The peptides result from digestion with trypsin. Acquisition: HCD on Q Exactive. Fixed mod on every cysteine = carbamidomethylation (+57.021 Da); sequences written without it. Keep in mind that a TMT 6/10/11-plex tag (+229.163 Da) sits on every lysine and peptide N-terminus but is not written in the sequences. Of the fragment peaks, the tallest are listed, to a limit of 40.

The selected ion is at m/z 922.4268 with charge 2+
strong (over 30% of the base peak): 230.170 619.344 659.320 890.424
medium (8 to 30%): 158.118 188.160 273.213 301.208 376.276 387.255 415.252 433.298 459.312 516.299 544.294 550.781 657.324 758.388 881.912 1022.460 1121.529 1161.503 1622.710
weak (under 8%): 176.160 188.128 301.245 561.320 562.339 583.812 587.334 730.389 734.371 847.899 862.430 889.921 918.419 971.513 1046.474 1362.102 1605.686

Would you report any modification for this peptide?
Yes, as follows: oxidation on M10.

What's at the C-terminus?
Lysine, K.

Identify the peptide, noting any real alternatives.
1. ANEDVCQDCM[Oxidation]K (prob. 99%)

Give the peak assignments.
cleaved tag = 230.170, b4 = 659.320, a6 = 890.424, y3-CH4SO = 619.344, y1 = 376.276, a1 = 273.213, b3 = 544.294, b8 = 1161.503, b1 = 301.208, b2 = 415.252, y7-CH4SO = 1121.529, a3 = 516.299, b5 = 758.388, y2-CH4SO = 459.312, y6-CH4SO = 1022.460, a2 = 387.255, b6 = 918.419, y4-CH4SO = 734.371, y5-CH4SO = 862.430, b7 = 1046.474, a5 = 730.389

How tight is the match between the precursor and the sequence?
Error +4.0 ppm vs. calculated m/z 922.4231.

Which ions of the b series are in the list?
b1, b2, b3, b4, b5, b6, b7 and b8.